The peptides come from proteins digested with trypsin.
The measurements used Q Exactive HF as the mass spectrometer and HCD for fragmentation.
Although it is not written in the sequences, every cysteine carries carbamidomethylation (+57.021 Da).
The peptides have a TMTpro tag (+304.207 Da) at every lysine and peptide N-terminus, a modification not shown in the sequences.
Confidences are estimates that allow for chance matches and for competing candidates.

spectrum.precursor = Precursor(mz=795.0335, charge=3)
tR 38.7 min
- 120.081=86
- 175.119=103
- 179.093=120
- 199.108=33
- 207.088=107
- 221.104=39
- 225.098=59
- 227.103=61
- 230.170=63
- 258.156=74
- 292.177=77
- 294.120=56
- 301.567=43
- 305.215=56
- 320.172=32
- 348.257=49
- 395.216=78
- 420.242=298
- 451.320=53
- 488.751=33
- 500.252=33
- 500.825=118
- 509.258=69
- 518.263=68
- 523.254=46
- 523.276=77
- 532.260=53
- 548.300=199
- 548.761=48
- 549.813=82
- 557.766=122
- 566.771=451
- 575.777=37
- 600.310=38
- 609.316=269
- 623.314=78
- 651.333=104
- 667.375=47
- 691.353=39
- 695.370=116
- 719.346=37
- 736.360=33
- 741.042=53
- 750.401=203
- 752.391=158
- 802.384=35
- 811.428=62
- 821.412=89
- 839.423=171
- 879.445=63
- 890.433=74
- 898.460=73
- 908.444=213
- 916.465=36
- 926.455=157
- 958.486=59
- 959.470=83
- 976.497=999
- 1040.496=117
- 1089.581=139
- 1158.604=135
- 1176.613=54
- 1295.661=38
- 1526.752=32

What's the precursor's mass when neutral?
Neutral mass = 3 × (m/z − 1.00728) = 2382.079 Da.

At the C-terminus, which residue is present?
That is arginine (R).

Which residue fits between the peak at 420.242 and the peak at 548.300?
The distance between the peaks is 128.058, which fits the residue mass of glutamine (Q), 128.059.

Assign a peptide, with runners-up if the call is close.
- DQFGSSHS(ph)LPEVQQHM(ox)R	0.98

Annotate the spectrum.
y8-CH4SO: 976.497
b8-H3PO4 2+: 566.771
b1: 420.242
b6-H2O: 908.444
y6-CH4SO: 750.401
b2: 548.300
b5: 839.423
b4: 752.391
b6: 926.455
y9-CH4SO: 1089.581
y8: 1040.496
b3: 695.370
y5-CH4SO: 651.333
y1: 175.119
b5-H2O: 821.412
imm(F): 120.081
y3-CH4SO: 395.216
b9-H3PO4 2+: 623.314
y4-CH4SO: 523.276
y2-CH4SO: 258.156
a6: 898.460
y7-CH4SO: 879.445
a5: 811.428
tag ion: 305.215
b7 2+: 532.260
a3: 667.375
b7-H2O 2+: 523.254
PEVQQH internal: 719.346
b11-H3PO4 2+: 736.360

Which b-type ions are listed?
b1, b2, b3, b4, b5, b6 and b7.

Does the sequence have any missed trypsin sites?
No missed cleavages.